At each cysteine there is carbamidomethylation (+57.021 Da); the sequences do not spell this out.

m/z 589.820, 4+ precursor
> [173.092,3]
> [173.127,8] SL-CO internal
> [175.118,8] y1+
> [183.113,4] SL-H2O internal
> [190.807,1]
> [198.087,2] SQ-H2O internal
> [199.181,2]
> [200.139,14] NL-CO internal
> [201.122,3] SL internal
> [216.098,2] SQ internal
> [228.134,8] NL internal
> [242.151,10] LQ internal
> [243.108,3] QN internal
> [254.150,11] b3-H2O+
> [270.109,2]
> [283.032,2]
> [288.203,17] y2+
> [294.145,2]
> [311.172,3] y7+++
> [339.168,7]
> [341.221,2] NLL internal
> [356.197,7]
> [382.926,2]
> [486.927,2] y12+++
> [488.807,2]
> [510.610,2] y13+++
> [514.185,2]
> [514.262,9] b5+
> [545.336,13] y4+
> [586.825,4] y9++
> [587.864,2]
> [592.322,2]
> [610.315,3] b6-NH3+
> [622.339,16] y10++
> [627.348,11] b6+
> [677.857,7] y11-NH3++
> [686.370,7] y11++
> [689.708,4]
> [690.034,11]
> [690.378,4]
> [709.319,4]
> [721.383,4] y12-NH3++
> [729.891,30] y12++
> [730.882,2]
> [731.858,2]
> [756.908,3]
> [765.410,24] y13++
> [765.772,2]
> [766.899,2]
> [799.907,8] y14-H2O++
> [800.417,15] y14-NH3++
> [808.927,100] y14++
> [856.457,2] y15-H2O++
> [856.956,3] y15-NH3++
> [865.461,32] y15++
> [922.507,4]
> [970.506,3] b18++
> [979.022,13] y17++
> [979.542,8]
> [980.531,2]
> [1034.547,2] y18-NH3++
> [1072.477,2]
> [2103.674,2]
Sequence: ASLQNLLSASQAQLRDDKELR (confidence 0.99)
Molecular formula: C98H170N32O35; Calculated mass: 2355.2506 Da; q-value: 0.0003; Observed mass: 2355.251 Da; Order not shown by the fragments: A1-Q4, Q13-L14, R15-D17

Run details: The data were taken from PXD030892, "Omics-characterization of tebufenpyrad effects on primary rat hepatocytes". The sample derives from Rattus norvegicus. Sample conditions: treatment: vehicle (DMSO); dose: 0 µM (1% DMSO); time: 24 h. The proteins were cleaved with trypsin. Data acquired on Q Exactive.